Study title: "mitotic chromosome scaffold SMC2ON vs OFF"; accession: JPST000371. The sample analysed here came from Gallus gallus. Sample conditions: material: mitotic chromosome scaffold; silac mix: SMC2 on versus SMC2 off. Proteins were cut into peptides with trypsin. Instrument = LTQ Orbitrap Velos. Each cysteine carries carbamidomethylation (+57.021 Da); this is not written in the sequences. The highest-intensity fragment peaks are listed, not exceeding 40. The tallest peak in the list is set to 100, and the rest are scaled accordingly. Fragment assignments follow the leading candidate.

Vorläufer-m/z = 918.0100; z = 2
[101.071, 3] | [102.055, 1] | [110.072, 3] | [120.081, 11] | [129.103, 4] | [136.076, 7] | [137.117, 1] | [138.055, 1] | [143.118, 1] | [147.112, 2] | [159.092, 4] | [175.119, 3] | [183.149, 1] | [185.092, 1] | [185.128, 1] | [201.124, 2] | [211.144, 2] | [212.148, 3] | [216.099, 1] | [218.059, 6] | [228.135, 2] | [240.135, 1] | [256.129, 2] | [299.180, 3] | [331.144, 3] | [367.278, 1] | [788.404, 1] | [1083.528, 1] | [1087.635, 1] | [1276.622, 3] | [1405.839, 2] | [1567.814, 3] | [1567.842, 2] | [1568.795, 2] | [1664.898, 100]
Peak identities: no ion series assigned
What it could be: unassigned
Neutral mass: 1834.005 Da